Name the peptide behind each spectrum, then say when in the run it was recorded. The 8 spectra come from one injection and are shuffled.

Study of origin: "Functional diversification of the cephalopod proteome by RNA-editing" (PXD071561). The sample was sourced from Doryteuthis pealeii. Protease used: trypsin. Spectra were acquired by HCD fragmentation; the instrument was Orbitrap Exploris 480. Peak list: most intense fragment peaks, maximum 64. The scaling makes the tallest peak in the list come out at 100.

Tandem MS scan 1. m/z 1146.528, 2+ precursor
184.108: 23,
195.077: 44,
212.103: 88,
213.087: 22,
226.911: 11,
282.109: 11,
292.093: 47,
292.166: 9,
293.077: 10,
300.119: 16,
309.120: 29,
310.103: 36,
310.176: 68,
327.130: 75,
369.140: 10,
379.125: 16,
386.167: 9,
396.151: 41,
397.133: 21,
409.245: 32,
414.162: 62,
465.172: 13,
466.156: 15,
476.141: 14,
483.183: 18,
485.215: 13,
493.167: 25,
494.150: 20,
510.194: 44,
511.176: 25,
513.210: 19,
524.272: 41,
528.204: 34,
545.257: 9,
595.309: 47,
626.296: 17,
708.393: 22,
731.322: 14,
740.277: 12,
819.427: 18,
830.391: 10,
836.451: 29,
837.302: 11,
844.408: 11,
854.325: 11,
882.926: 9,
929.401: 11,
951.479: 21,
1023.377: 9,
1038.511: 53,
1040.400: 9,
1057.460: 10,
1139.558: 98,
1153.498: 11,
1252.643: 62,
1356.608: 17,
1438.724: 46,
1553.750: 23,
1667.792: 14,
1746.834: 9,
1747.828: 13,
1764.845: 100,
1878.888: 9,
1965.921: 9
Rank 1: NPDSNPNDWLTSDQLADVYK, probability 0.99
Annotation:
184.108: 23 "a2",
195.077: 44 "b2-NH3",
212.103: 88 "b2",
213.087: 22 "int PD",
226.911: 11 "unassigned",
282.109: 11 "int PDS-H2O",
292.093: 47 "unassigned",
292.166: 9 "y2-H2O",
293.077: 10 "unassigned",
300.119: 16 "int PDS",
309.120: 29 "b3-H2O",
310.103: 36 "b3-NH3",
310.176: 68 "y2",
327.130: 75 "b3",
369.140: 10 "unassigned",
379.125: 16 "unassigned",
386.167: 9 "a4",
396.151: 41 "b4-H2O",
397.133: 21 "b4-NH3",
409.245: 32 "y3",
414.162: 62 "b4",
465.172: 13 "unassigned",
466.156: 15 "unassigned",
476.141: 14 "unassigned",
483.183: 18 "unassigned",
485.215: 13 "unassigned",
493.167: 25 "unassigned",
494.150: 20 "unassigned",
510.194: 44 "b5-H2O",
511.176: 25 "b5-NH3",
513.210: 19 "int PNDW",
524.272: 41 "y4",
528.204: 34 "b5",
545.257: 9 "unassigned",
595.309: 47 "y5",
626.296: 17 "int PNDWL",
708.393: 22 "y6",
731.322: 14 "unassigned",
740.277: 12 "unassigned",
819.427: 18 "y7-NH3",
830.391: 10 "unassigned",
836.451: 29 "y7",
837.302: 11 "b8-NH3",
844.408: 11 "unassigned",
854.325: 11 "b8",
882.926: 9 "y15²⁺",
929.401: 11 "unassigned",
951.479: 21 "y8",
1023.377: 9 "b9-NH3",
1038.511: 53 "y9",
1040.400: 9 "b9",
1057.460: 10 "unassigned",
1139.558: 98 "y10",
1153.498: 11 "b10",
1252.643: 62 "y11",
1356.608: 17 "unassigned",
1438.724: 46 "y12",
1553.750: 23 "y13",
1667.792: 14 "y14",
1746.834: 9 "y15-H2O",
1747.828: 13 "y15-NH3",
1764.845: 100 "y15",
1878.888: 9 "y16",
1965.921: 9 "y17"
tR = 70.2 min

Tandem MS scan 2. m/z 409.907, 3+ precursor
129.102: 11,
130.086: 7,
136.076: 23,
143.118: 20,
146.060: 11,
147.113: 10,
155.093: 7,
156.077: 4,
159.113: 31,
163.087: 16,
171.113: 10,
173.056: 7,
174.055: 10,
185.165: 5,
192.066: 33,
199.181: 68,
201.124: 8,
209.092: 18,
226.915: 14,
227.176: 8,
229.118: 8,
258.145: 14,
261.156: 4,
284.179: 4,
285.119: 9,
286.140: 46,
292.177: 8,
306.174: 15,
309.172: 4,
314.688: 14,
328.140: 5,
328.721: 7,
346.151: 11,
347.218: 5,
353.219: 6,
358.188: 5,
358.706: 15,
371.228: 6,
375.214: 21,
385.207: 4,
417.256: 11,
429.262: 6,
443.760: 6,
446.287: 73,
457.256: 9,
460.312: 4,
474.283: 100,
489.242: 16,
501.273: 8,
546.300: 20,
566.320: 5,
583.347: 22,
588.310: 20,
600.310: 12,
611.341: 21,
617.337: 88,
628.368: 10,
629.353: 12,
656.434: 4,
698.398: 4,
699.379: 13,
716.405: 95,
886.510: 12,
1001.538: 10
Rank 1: LIDGIVAERNK, probability 0.99
Annotation:
129.102: 11 "y1-H2O",
130.086: 7 "y1-NH3",
136.076: 23 "unassigned",
143.118: 20 "unassigned",
146.060: 11 "unassigned",
147.113: 10 "y1",
155.093: 7 "unassigned",
156.077: 4 "unassigned",
159.113: 31 "unassigned",
163.087: 16 "unassigned",
171.113: 10 "unassigned",
173.056: 7 "unassigned",
174.055: 10 "unassigned",
185.165: 5 "unassigned",
192.066: 33 "unassigned",
199.181: 68 "a2",
201.124: 8 "unassigned",
209.092: 18 "unassigned",
226.915: 14 "unassigned",
227.176: 8 "b2",
229.118: 8 "unassigned",
258.145: 14 "unassigned",
261.156: 4 "y2",
284.179: 4 "unassigned",
285.119: 9 "unassigned",
286.140: 46 "int IDG",
292.177: 8 "unassigned",
306.174: 15 "unassigned",
309.172: 4 "y5²⁺",
314.688: 14 "unassigned",
328.140: 5 "unassigned",
328.721: 7 "unassigned",
346.151: 11 "unassigned",
347.218: 5 "unassigned",
353.219: 6 "unassigned",
358.188: 5 "unassigned",
358.706: 15 "y6²⁺",
371.228: 6 "unassigned",
375.214: 21 "unassigned",
385.207: 4 "int DGIV",
417.256: 11 "y3",
429.262: 6 "unassigned",
443.760: 6 "y8²⁺",
446.287: 73 "unassigned",
457.256: 9 "unassigned",
460.312: 4 "unassigned",
474.283: 100 "unassigned",
489.242: 16 "unassigned",
501.273: 8 "y9²⁺",
546.300: 20 "y4",
566.320: 5 "unassigned",
583.347: 22 "unassigned",
588.310: 20 "unassigned",
600.310: 12 "y5-NH3",
611.341: 21 "unassigned",
617.337: 88 "y5",
628.368: 10 "unassigned",
629.353: 12 "unassigned",
656.434: 4 "unassigned",
698.398: 4 "y6-H2O",
699.379: 13 "y6-NH3",
716.405: 95 "y6",
886.510: 12 "y8",
1001.538: 10 "y9"
tR = 34.6 min

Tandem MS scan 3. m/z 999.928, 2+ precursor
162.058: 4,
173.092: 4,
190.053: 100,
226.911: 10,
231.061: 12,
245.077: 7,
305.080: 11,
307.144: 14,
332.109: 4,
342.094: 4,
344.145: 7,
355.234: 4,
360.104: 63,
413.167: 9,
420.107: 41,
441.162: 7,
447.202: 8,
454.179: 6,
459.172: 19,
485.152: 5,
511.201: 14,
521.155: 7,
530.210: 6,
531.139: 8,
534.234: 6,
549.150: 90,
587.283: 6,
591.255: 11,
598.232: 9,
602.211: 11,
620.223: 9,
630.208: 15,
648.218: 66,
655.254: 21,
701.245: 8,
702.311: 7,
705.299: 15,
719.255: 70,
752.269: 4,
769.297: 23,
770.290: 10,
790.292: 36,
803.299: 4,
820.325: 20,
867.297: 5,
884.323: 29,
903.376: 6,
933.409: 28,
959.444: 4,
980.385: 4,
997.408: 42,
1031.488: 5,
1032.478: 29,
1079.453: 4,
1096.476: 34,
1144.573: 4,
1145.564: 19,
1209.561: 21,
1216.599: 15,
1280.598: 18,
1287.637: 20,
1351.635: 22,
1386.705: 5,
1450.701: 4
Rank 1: (ac)-M(ox)DDEVAALVIDNGSGM(ox)C(cam)K, probability 0.99
Annotation:
162.058: 4 "a1",
173.092: 4 "unassigned",
190.053: 100 "b1",
226.911: 10 "unassigned",
231.061: 12 "int DD",
245.077: 7 "int DE",
305.080: 11 "b2",
307.144: 14 "y2",
332.109: 4 "unassigned",
342.094: 4 "int DDE-H2O",
344.145: 7 "int DEV",
355.234: 4 "int VAAL",
360.104: 63 "int DDE",
413.167: 9 "unassigned",
420.107: 41 "b3",
441.162: 7 "unassigned",
447.202: 8 "y4-CH4SO",
454.179: 6 "y3",
459.172: 19 "int DDEV",
485.152: 5 "b4-CH4SO",
511.201: 14 "y4",
521.155: 7 "a4",
530.210: 6 "unassigned",
531.139: 8 "b4-H2O",
534.234: 6 "y5-CH4SO",
549.150: 90 "b4",
587.283: 6 "unassigned",
591.255: 11 "y6-CH4SO",
598.232: 9 "y5",
602.211: 11 "unassigned",
620.223: 9 "a5",
630.208: 15 "b5-H2O",
648.218: 66 "b5",
655.254: 21 "y6",
701.245: 8 "b6-H2O",
702.311: 7 "unassigned",
705.299: 15 "y7-CH4SO",
719.255: 70 "b6",
752.269: 4 "y7-NH3",
769.297: 23 "y7",
770.290: 10 "unassigned",
790.292: 36 "b7",
803.299: 4 "unassigned",
820.325: 20 "y8-CH4SO",
867.297: 5 "y8-NH3",
884.323: 29 "y8",
903.376: 6 "b8",
933.409: 28 "y9-CH4SO",
959.444: 4 "unassigned",
980.385: 4 "y9-NH3",
997.408: 42 "y9",
1031.488: 5 "unassigned",
1032.478: 29 "y10-CH4SO",
1079.453: 4 "y10-NH3",
1096.476: 34 "y10",
1144.573: 4 "unassigned",
1145.564: 19 "y11-CH4SO",
1209.561: 21 "y11",
1216.599: 15 "y12-CH4SO",
1280.598: 18 "y12",
1287.637: 20 "y13-CH4SO",
1351.635: 22 "y13",
1386.705: 5 "y14-CH4SO",
1450.701: 4 "y14"
tR = 67.9 min

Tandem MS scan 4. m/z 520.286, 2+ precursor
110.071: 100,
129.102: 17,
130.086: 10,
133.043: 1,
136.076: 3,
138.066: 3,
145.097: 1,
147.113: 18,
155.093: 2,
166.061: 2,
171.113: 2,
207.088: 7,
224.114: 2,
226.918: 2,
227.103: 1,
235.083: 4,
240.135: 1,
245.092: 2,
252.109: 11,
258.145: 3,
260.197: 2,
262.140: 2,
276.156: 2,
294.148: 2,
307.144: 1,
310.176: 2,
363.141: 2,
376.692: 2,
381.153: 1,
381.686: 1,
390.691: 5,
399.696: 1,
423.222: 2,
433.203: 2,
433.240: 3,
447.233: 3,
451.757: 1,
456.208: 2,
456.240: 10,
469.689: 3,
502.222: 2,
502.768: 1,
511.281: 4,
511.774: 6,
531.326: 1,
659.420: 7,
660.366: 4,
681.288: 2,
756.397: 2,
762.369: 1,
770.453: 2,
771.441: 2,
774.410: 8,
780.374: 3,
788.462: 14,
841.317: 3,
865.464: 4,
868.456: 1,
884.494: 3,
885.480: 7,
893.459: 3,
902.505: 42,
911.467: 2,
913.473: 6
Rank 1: HNEARATLK, probability 0.99
Annotation:
110.071: 100 "Imm-H",
129.102: 17 "y1-H2O",
130.086: 10 "y1-NH3",
133.043: 1 "unassigned",
136.076: 3 "unassigned",
138.066: 3 "unassigned",
145.097: 1 "unassigned",
147.113: 18 "y1",
155.093: 2 "unassigned",
166.061: 2 "unassigned",
171.113: 2 "unassigned",
207.088: 7 "unassigned",
224.114: 2 "a2",
226.918: 2 "unassigned",
227.103: 1 "unassigned",
235.083: 4 "b2-NH3",
240.135: 1 "unassigned",
245.092: 2 "unassigned",
252.109: 11 "b2",
258.145: 3 "unassigned",
260.197: 2 "y2",
262.140: 2 "unassigned",
276.156: 2 "unassigned",
294.148: 2 "unassigned",
307.144: 1 "unassigned",
310.176: 2 "unassigned",
363.141: 2 "b3-H2O",
376.692: 2 "unassigned",
381.153: 1 "b3",
381.686: 1 "b7-H2O²⁺",
390.691: 5 "b7²⁺",
399.696: 1 "unassigned",
423.222: 2 "unassigned",
433.203: 2 "unassigned",
433.240: 3 "unassigned",
447.233: 3 "b8²⁺",
451.757: 1 "y8²⁺",
456.208: 2 "unassigned",
456.240: 10 "unassigned",
469.689: 3 "unassigned",
502.222: 2 "unassigned",
502.768: 1 "unassigned",
511.281: 4 "prec-H2O²⁺",
511.774: 6 "prec-NH3²⁺",
531.326: 1 "unassigned",
659.420: 7 "y6",
660.366: 4 "unassigned",
681.288: 2 "unassigned",
756.397: 2 "unassigned",
762.369: 1 "b7-H2O",
770.453: 2 "y7-H2O",
771.441: 2 "y7-NH3",
774.410: 8 "unassigned",
780.374: 3 "b7",
788.462: 14 "y7",
841.317: 3 "unassigned",
865.464: 4 "a8",
868.456: 1 "unassigned",
884.494: 3 "y8-H2O",
885.480: 7 "y8-NH3",
893.459: 3 "b8",
902.505: 42 "y8",
911.467: 2 "unassigned",
913.473: 6 "unassigned"
tR = 5.2 min

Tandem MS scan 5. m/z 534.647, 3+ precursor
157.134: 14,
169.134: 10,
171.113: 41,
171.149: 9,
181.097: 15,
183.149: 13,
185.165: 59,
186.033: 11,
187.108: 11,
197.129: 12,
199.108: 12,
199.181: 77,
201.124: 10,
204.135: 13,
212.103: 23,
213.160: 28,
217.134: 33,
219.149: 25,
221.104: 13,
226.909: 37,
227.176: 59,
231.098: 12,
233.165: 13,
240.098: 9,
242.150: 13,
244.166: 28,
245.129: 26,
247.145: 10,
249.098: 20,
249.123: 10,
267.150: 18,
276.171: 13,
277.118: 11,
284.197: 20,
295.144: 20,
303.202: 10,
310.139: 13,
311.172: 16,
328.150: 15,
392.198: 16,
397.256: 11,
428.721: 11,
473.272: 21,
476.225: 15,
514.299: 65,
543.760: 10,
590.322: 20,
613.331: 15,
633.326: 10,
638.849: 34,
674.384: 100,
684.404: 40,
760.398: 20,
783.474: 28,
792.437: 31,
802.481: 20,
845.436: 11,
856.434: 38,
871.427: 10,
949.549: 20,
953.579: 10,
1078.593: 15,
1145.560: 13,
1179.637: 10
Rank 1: LLVPTEFKPTLSTR, probability 0.99
Annotation:
157.134: 14 "unassigned",
169.134: 10 "unassigned",
171.113: 41 "unassigned",
171.149: 9 "unassigned",
181.097: 15 "unassigned",
183.149: 13 "unassigned",
185.165: 59 "unassigned",
186.033: 11 "unassigned",
187.108: 11 "unassigned",
197.129: 12 "unassigned",
199.108: 12 "unassigned",
199.181: 77 "a2",
201.124: 10 "unassigned",
204.135: 13 "unassigned",
212.103: 23 "unassigned",
213.160: 28 "unassigned",
217.134: 33 "unassigned",
219.149: 25 "unassigned",
221.104: 13 "unassigned",
226.909: 37 "unassigned",
227.176: 59 "b2",
231.098: 12 "unassigned",
233.165: 13 "unassigned",
240.098: 9 "unassigned",
242.150: 13 "unassigned",
244.166: 28 "unassigned",
245.129: 26 "unassigned",
247.145: 10 "unassigned",
249.098: 20 "unassigned",
249.123: 10 "unassigned",
267.150: 18 "unassigned",
276.171: 13 "unassigned",
277.118: 11 "unassigned",
284.197: 20 "unassigned",
295.144: 20 "unassigned",
303.202: 10 "unassigned",
310.139: 13 "int PTE-H2O",
311.172: 16 "unassigned",
328.150: 15 "int PTE",
392.198: 16 "unassigned",
397.256: 11 "unassigned",
428.721: 11 "unassigned",
473.272: 21 "unassigned",
476.225: 15 "unassigned",
514.299: 65 "unassigned",
543.760: 10 "unassigned",
590.322: 20 "y10²⁺",
613.331: 15 "unassigned",
633.326: 10 "unassigned",
638.849: 34 "y11²⁺",
674.384: 100 "y6",
684.404: 40 "unassigned",
760.398: 20 "unassigned",
783.474: 28 "unassigned",
792.437: 31 "unassigned",
802.481: 20 "y7",
845.436: 11 "unassigned",
856.434: 38 "unassigned",
871.427: 10 "unassigned",
949.549: 20 "y8",
953.579: 10 "unassigned",
1078.593: 15 "y9",
1145.560: 13 "unassigned",
1179.637: 10 "y10"
Looks chimeric with: IGIVGLPNVGK, charge 2, m/z 533.84; its peaks: b2 171.113, y2 204.135, b3 284.197, y3 303.202, y5 514.299, y7 684.404, y8 783.474, y10 953.579
tR = 58.8 min

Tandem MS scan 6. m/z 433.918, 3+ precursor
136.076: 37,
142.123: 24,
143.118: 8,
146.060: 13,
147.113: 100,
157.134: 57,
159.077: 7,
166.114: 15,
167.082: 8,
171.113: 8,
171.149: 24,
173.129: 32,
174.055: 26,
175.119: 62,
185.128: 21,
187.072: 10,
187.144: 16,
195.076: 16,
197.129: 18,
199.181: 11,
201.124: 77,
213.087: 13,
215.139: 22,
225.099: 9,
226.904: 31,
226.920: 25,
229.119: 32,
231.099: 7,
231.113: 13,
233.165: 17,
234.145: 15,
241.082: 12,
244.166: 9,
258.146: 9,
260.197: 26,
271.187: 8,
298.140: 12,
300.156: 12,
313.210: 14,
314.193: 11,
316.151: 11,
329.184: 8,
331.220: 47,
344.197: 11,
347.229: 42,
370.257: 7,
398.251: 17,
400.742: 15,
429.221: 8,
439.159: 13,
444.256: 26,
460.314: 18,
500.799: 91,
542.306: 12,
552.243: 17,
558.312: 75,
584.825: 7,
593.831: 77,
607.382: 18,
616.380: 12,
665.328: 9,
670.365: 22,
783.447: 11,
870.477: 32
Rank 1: LADLSLQIDRR, probability 0.99
Annotation:
136.076: 37 "unassigned",
142.123: 24 "unassigned",
143.118: 8 "unassigned",
146.060: 13 "unassigned",
147.113: 100 "unassigned",
157.134: 57 "a2",
159.077: 7 "int AD-CO",
166.114: 15 "y2²⁺",
167.082: 8 "unassigned",
171.113: 8 "unassigned",
171.149: 24 "unassigned",
173.129: 32 "int LS-CO",
174.055: 26 "unassigned",
175.119: 62 "y1",
185.128: 21 "b2",
187.072: 10 "int AD",
187.144: 16 "unassigned",
195.076: 16 "unassigned",
197.129: 18 "unassigned",
199.181: 11 "unassigned",
201.124: 77 "int LS",
213.087: 13 "unassigned",
215.139: 22 "unassigned",
225.099: 9 "unassigned",
226.904: 31 "unassigned",
226.920: 25 "unassigned",
229.119: 32 "int DL",
231.099: 7 "unassigned",
231.113: 13 "unassigned",
233.165: 17 "unassigned",
234.145: 15 "unassigned",
241.082: 12 "unassigned",
244.166: 9 "unassigned",
258.146: 9 "unassigned",
260.197: 26 "unassigned",
271.187: 8 "unassigned",
298.140: 12 "int DLS-H2O",
300.156: 12 "b3",
313.210: 14 "y2-H2O",
314.193: 11 "y2-NH3",
316.151: 11 "int DLS",
329.184: 8 "int SLQ",
331.220: 47 "y2",
344.197: 11 "y5²⁺",
347.229: 42 "unassigned",
370.257: 7 "unassigned",
398.251: 17 "unassigned",
400.742: 15 "y6²⁺",
429.221: 8 "y3-NH3",
439.159: 13 "unassigned",
444.256: 26 "y7²⁺",
460.314: 18 "unassigned",
500.799: 91 "y8²⁺",
542.306: 12 "y4-NH3",
552.243: 17 "unassigned",
558.312: 75 "y9²⁺",
584.825: 7 "y10-H2O²⁺",
593.831: 77 "y10²⁺",
607.382: 18 "unassigned",
616.380: 12 "unassigned",
665.328: 9 "unassigned",
670.365: 22 "y5-NH3",
783.447: 11 "y6-NH3",
870.477: 32 "y7-NH3"
tR = 50.0 min

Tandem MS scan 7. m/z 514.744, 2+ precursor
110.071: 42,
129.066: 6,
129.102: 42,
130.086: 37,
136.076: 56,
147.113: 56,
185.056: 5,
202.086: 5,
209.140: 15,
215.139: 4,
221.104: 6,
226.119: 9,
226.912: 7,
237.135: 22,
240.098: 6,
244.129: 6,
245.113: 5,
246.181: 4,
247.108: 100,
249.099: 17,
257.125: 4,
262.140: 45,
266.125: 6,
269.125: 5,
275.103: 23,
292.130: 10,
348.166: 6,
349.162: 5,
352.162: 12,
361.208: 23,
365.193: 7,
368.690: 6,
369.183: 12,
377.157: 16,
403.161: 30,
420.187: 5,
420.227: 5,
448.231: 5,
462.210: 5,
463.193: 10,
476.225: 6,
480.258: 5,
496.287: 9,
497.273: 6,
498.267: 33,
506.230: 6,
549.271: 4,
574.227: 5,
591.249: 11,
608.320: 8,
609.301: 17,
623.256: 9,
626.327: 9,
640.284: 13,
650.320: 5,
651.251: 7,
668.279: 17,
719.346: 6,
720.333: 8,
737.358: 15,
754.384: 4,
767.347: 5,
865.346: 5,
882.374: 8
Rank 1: (pyro)-QYQQHVDK, probability 0.99
Annotation:
110.071: 42 "Imm-H",
129.066: 6 "unassigned",
129.102: 42 "y1-H2O",
130.086: 37 "y1-NH3",
136.076: 56 "Imm-Y",
147.113: 56 "y1",
185.056: 5 "unassigned",
202.086: 5 "unassigned",
209.140: 15 "int HV-CO",
215.139: 4 "unassigned",
221.104: 6 "unassigned",
226.119: 9 "unassigned",
226.912: 7 "unassigned",
237.135: 22 "int HV",
240.098: 6 "unassigned",
244.129: 6 "y2-H2O",
245.113: 5 "y2-NH3",
246.181: 4 "unassigned",
247.108: 100 "a2",
249.099: 17 "unassigned",
257.125: 4 "int QQ",
262.140: 45 "y2",
266.125: 6 "int QH",
269.125: 5 "unassigned",
275.103: 23 "b2",
292.130: 10 "int YQ",
348.166: 6 "unassigned",
349.162: 5 "unassigned",
352.162: 12 "int HVD",
361.208: 23 "y3",
365.193: 7 "int QHV",
368.690: 6 "y6-H2O²⁺",
369.183: 12 "y6-NH3²⁺",
377.157: 16 "unassigned",
403.161: 30 "b3",
420.187: 5 "int YQQ",
420.227: 5 "unassigned",
448.231: 5 "unassigned",
462.210: 5 "unassigned",
463.193: 10 "unassigned",
476.225: 6 "unassigned",
480.258: 5 "y4-H2O",
496.287: 9 "unassigned",
497.273: 6 "unassigned",
498.267: 33 "y4",
506.230: 6 "prec-NH3²⁺",
549.271: 4 "unassigned",
574.227: 5 "unassigned",
591.249: 11 "unassigned",
608.320: 8 "y5-H2O",
609.301: 17 "y5-NH3",
623.256: 9 "unassigned",
626.327: 9 "y5",
640.284: 13 "a5",
650.320: 5 "unassigned",
651.251: 7 "b5-NH3",
668.279: 17 "b5",
719.346: 6 "unassigned",
720.333: 8 "unassigned",
737.358: 15 "y6-NH3",
754.384: 4 "y6",
767.347: 5 "b6",
865.346: 5 "b7-NH3",
882.374: 8 "b7"
tR = 16.8 min

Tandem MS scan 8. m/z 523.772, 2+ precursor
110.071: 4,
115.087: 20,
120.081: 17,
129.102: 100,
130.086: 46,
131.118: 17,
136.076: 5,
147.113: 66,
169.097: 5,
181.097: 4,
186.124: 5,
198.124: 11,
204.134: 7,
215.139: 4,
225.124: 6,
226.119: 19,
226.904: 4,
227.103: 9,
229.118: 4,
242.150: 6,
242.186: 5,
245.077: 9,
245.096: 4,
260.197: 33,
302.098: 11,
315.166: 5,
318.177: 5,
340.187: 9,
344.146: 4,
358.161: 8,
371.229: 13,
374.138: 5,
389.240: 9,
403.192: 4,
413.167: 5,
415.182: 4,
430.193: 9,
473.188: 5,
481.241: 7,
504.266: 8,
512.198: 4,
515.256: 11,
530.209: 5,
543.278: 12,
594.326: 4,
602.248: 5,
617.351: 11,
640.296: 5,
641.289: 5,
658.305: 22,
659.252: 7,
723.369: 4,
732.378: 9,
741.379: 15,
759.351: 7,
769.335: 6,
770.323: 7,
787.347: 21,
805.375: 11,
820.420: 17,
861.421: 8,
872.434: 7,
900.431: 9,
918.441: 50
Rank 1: KGEDLDELK, probability 0.99
Annotation:
110.071: 4 "unassigned",
115.087: 20 "unassigned",
120.081: 17 "unassigned",
129.102: 100 "y1-H2O",
130.086: 46 "y1-NH3",
131.118: 17 "unassigned",
136.076: 5 "unassigned",
147.113: 66 "y1",
169.097: 5 "b2-NH3",
181.097: 4 "unassigned",
186.124: 5 "b2",
198.124: 11 "unassigned",
204.134: 7 "unassigned",
215.139: 4 "unassigned",
225.124: 6 "unassigned",
226.119: 19 "unassigned",
226.904: 4 "unassigned",
227.103: 9 "unassigned",
229.118: 4 "int DL",
242.150: 6 "unassigned",
242.186: 5 "y2-H2O",
245.077: 9 "int ED",
245.096: 4 "unassigned",
260.197: 33 "y2",
302.098: 11 "int GED",
315.166: 5 "b3",
318.177: 5 "unassigned",
340.187: 9 "unassigned",
344.146: 4 "int DLD",
358.161: 8 "int EDL",
371.229: 13 "y3-H2O",
374.138: 5 "unassigned",
389.240: 9 "y3",
403.192: 4 "unassigned",
413.167: 5 "b4-NH3",
415.182: 4 "int GEDL",
430.193: 9 "b4",
473.188: 5 "int EDLD",
481.241: 7 "unassigned",
504.266: 8 "y4",
512.198: 4 "unassigned",
515.256: 11 "prec-NH3²⁺",
530.209: 5 "unassigned",
543.278: 12 "b5",
594.326: 4 "unassigned",
602.248: 5 "unassigned",
617.351: 11 "y5",
640.296: 5 "b6-H2O",
641.289: 5 "unassigned",
658.305: 22 "b6",
659.252: 7 "unassigned",
723.369: 4 "unassigned",
732.378: 9 "y6",
741.379: 15 "unassigned",
759.351: 7 "a7",
769.335: 6 "b7-H2O",
770.323: 7 "b7-NH3",
787.347: 21 "b7",
805.375: 11 "unassigned",
820.420: 17 "unassigned",
861.421: 8 "y7",
872.434: 7 "a8",
900.431: 9 "b8",
918.441: 50 "y8"
tR = 24.8 min